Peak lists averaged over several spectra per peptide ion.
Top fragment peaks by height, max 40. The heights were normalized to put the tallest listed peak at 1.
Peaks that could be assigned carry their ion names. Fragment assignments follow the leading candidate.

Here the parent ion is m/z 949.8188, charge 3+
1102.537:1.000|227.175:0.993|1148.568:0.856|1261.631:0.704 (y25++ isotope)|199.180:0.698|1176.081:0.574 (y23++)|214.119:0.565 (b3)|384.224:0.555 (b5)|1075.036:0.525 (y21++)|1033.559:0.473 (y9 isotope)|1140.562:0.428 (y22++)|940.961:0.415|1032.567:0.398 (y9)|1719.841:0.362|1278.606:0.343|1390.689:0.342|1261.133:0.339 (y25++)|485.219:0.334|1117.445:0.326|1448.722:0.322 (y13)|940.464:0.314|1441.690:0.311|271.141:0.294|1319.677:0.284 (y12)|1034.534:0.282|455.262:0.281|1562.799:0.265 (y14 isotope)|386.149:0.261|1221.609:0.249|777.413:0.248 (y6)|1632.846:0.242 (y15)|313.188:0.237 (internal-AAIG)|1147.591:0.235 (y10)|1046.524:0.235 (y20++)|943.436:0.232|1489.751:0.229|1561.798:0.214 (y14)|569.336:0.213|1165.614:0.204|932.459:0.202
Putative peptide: AAAIGIAMGSGTDVALETADAALTHNHLR
Estimated confidence: 99%
Modified residues: none
Calculated mass: 2846.4345 Da
Matched intensity: 44%
Protein match: Zinc/cadmium/lead-transporting P-type ATPase (zntA, P37617)
Residues: 638-666
Taxon: Escherichia coli
Stretches of unproven order: S10-V14, T18-A19, A21-L23, T24-R29

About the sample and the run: Sample from Escherichia coli. Fragmentation mode: HCD.